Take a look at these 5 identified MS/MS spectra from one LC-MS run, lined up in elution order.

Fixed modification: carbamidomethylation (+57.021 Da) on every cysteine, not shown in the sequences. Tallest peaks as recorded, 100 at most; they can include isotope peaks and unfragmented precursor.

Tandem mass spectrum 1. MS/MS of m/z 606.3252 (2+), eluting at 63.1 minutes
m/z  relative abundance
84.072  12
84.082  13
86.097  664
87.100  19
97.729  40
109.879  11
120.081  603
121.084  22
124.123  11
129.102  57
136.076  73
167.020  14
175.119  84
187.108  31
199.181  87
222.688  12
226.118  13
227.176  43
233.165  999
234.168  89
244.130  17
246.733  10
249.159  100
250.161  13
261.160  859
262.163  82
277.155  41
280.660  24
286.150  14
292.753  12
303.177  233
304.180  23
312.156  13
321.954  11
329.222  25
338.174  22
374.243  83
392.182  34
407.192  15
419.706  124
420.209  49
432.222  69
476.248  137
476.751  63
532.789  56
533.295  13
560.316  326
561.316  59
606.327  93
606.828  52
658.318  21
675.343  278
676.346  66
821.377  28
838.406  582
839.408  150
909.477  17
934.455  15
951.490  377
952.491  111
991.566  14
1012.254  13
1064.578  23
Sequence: FLIYDKEQR
Match confidence: very high, 99%
Not ruled out: none found
Formula: C56H86N14O16 | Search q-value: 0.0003 | Source protein: Mitochondrial glycoprotein (CHLRE_10g447100v5, A0A2K3DAY3) | Protein's organism: Chlamydomonas reinhardtii | Neutral mass: 1210.636 Da
What each peak is: 175.12 [y(1)], 303.18 [y(2)], 432.22 [y(3)], 560.32 [y(4)], 280.66 [y(4)++], 675.34 [y(5)], 338.17 [y(5)++], 838.41 [y(6)], 419.71 [y(6)++], 951.49 [y(7)], 476.25 [y(7)++], 1064.58 [y(8)], 532.79 [y(8)++], 261.16 [b(2)], 374.24 [b(3)], 909.48 [b(7)], 286.15 [y(2)-NH3], 658.32 [y(5)-NH3], 821.38 [y(6)-NH3], 934.46 [y(7)-NH3], 233.17 [a(2)], 606.33 [prec++], 199.18 [LI-CO internal], 227.18 [LI internal], 244.13 [DK internal], 249.16 [IY-CO internal], 277.16 [IY internal], 392.18 [IYD internal], 407.19 [YDK internal], 84.08 [immonium K-NH3], 86.10 [immonium L/I], 120.08 [immonium F], 136.08 [immonium Y], 87.10 [immonium L/I M+1], 121.08 [immonium F M+1], 234.17 [a(2) M+1], 250.16 [IY-CO internal M+1], 262.16 [b(2) M+1], 304.18 [y(2) M+1], 420.21 [y(6)++ M+1], 476.75 [y(7)++ M+1], 533.30 [y(8)++ M+1], 561.32 [y(4) M+1], 606.83 [prec++ M+1], 676.35 [y(5) M+1], 839.41 [y(6) M+1], 952.49 [y(7) M+1]

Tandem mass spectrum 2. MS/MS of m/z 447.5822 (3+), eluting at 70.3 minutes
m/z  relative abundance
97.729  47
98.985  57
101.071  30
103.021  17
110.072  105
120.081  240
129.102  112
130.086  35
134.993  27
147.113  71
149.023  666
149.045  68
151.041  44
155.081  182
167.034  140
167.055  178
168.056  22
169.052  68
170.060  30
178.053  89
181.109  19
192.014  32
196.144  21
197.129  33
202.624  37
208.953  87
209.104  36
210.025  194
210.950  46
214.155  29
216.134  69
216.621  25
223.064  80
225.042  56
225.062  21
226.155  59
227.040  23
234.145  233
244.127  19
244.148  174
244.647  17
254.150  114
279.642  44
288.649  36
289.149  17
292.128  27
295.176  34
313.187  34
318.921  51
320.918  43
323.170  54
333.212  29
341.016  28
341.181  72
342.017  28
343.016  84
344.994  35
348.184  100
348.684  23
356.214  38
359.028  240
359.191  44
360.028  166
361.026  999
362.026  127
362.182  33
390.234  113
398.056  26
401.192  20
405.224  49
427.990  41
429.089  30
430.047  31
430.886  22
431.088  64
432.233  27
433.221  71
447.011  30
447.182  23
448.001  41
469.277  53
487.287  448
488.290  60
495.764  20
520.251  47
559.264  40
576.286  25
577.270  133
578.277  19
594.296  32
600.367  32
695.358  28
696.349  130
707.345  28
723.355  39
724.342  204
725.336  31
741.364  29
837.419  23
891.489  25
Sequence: QLAHSGFLPGVSK
Match confidence: very high, 99%
Not ruled out: none found
Formula: C61H97N17O17 | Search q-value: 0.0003 | Source protein: Uncharacterized protein (CHLRE_17g726300v5, A8J6P9) | Protein's organism: Chlamydomonas reinhardtii | Neutral mass: 1339.725 Da
What each peak is: 147.11 [y(1)], 234.15 [y(2)], 333.21 [y(3)], 390.23 [y(4)], 487.29 [y(5)], 244.15 [y(5)++], 600.37 [y(6)], 891.49 [y(9)], 313.19 [b(3)], 594.30 [b(6)], 741.36 [b(7)], 129.10 [y(1)-H2O], 130.09 [y(1)-NH3], 216.13 [y(2)-H2O], 469.28 [y(5)-H2O], 295.18 [b(3)-H2O], 432.23 [b(4)-H2O], 433.22 [b(4)-NH3], 216.62 [b(4)-H2O++], 520.25 [b(5)-NH3], 576.29 [b(6)-H2O], 577.27 [b(6)-NH3], 288.65 [b(6)-H2O++], 723.36 [b(7)-H2O], 724.34 [b(7)-NH3], 362.18 [b(7)-H2O++], 837.42 [b(8)-NH3], 495.76 [b(10)-H2O++], 101.07 [a(1)], 214.16 [a(2)], 244.13 [GVS internal], 254.15 [PGV internal], 292.13 [SGF internal], 341.18 [PGVS internal], 110.07 [immonium H], 120.08 [immonium F], 244.65 [y(5)++ M+1], 289.15 [b(6)-H2O++ M+1], 488.29 [y(5) M+1], 578.28 [b(6)-NH3 M+1]

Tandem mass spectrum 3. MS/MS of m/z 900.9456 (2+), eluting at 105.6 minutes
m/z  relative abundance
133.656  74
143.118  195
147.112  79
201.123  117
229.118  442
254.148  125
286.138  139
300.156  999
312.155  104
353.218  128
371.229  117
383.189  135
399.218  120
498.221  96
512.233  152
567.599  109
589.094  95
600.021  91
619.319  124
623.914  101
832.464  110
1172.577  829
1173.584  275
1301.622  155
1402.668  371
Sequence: LDAVTEPEAAHLFMEK
Match confidence: high, 90%
Not ruled out: none found
Formula: C80H125N19O26S | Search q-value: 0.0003 | Source protein: Uncharacterized protein (CHLRE_03g196150v5, A0A2K3DYN2) | Protein's organism: Chlamydomonas reinhardtii | Neutral mass: 1799.877 Da
What each peak is: 147.11 [y(1)], 1172.58 [y(10)], 1301.62 [y(11)], 1402.67 [y(12)], 229.12 [b(2)], 300.16 [b(3)], 399.22 [b(4)], 201.12 [a(2)], 371.23 [a(4)], 286.14 [DAV internal], 619.32 [PEAAHL internal], 1173.58 [y(10) M+1]

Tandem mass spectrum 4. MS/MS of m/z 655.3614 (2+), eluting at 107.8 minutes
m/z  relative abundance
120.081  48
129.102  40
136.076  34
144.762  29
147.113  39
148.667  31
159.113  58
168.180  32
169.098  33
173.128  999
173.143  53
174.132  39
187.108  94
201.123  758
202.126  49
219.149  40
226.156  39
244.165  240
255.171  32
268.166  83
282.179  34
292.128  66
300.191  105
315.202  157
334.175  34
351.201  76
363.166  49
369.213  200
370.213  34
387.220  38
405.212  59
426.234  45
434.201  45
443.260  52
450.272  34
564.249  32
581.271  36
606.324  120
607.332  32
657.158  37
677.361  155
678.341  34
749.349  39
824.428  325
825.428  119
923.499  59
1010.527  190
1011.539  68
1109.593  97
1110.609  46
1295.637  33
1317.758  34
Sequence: SIVSVFAYQAPK
Match confidence: very high, 99%
Not ruled out: none found
Formula: C62H96N14O17 | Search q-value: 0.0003 | Source protein: Uncharacterized protein (CHLRE_17g721800v5, A0A2K3CQD9) | Protein's organism: Chlamydomonas reinhardtii | Neutral mass: 1308.708 Da
What each peak is: 147.11 [y(1)], 244.17 [y(2)], 315.20 [y(3)], 443.26 [y(4)], 606.32 [y(5)], 677.36 [y(6)], 824.43 [y(7)], 923.50 [y(8)], 1010.53 [y(9)], 1109.59 [y(10)], 201.12 [b(2)], 300.19 [b(3)], 387.22 [b(4)], 129.10 [y(1)-H2O], 226.16 [y(2)-H2O], 426.23 [y(4)-NH3], 282.18 [b(3)-H2O], 369.21 [b(4)-H2O], 173.13 [a(2)], 159.11 [VS-CO internal], 169.10 [AP internal], 187.11 [VS internal], 292.13 [YQ internal], 334.18 [SVF internal], 363.17 [AYQ internal], 405.21 [SVFA internal], 434.20 [AYQA internal], 120.08 [immonium F], 136.08 [immonium Y], 174.13 [a(2) M+1], 202.13 [b(2) M+1], 370.21 [b(4)-H2O M+1], 607.33 [y(5) M+1], 825.43 [y(7) M+1], 1011.54 [y(9) M+1]

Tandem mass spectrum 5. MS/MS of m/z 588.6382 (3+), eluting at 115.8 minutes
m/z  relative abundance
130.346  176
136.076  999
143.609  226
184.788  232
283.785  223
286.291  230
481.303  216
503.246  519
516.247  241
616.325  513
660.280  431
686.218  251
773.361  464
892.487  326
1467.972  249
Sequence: ICRDDLVYILSGPDK
Match confidence: high, 90%
Not ruled out: none found
Formula: C77H126N20O25S | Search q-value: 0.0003 | Source protein: KOW domain-containing protein (CHLRE_07g330450v5, A0A2K3DJU3) | Protein's organism: Chlamydomonas reinhardtii | Neutral mass: 1762.893 Da
What each peak is: 503.25 [y(5)], 616.33 [y(6)], 892.49 [y(8)], 660.28 [b(5)], 773.36 [b(6)], 136.08 [immonium Y]

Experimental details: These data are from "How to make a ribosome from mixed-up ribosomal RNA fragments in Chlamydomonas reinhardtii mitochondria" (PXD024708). The biological source of the sample is Chlamydomonas reinhardtii. Methanol/ammonium acetate precipitation, DTT reduction, iodoacetamide alkylation, trypsin digestion; nanoLC (C18, 160 min gradient) on Q Exactive Plus, positive mode DDA, HCD top10. Enzyme used for proteolysis: trypsin.